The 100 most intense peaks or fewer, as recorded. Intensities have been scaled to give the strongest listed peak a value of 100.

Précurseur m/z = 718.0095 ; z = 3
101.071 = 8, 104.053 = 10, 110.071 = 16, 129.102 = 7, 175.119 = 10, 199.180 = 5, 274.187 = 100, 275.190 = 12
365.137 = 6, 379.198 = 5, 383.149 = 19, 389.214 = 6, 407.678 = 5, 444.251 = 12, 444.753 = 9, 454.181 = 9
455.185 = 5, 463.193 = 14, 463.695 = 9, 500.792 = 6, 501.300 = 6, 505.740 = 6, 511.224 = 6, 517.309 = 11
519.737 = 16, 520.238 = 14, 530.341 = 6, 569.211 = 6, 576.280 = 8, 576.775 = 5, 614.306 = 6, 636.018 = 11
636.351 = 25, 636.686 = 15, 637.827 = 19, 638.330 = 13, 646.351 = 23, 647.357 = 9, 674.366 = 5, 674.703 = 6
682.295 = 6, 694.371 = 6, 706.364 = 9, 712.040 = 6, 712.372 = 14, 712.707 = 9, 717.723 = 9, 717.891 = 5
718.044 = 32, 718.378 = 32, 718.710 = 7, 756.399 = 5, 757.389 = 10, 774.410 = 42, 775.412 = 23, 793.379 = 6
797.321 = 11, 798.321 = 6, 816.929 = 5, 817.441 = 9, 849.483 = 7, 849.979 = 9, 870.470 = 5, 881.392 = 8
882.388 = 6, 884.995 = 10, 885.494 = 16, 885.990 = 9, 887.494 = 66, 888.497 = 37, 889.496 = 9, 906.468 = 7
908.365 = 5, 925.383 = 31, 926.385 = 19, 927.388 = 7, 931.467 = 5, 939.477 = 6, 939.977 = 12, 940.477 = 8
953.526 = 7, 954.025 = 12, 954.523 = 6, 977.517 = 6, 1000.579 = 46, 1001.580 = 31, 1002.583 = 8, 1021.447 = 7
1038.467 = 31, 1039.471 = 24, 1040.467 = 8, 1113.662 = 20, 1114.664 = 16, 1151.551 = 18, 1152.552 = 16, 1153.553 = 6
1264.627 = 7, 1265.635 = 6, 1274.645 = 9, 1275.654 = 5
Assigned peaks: 175.119: y1+ +R, 906.468: y8+, 977.517: y9+ +A, 1274.645: y12+ +PEA, 637.827: y12++, 694.371: y13++ +I, 817.441: y15++ +FV, 110.071: imm(H), 638.330: y12++ isotope, 1275.654: y12+ isotope
Top candidate: DGENCFVIPEAAPHLSPEAR, probability 90%
Mods: none; Molecular formula: C93H142N26O31S; Calculated mass: 2151.0055 Da; Error: +0.5 ppm; Backbone bonds with an ion: 6 of 19; Protein: Alpha-glucan family phosphorylase (CXU22_00135, A0A2N8HQ75); Location: 477-496; Protein's organism: Akkermansia muciniphila; Measured neutral mass: 2151.007 Da; Stretches of unproven order: D1-C5, F6-V7, P9-A11, P13-A19

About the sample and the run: Organism: Akkermansia muciniphila ATCC BAA-835. Recorded for this sample: strain: MucT (ATCC BAA-835); material: cells; medium: basal medium; treatment: vehicle control; time: 12 h. For digestion, trypsin was used. MS instrument: Orbitrap Exploris 480 | fragmentation: HCD.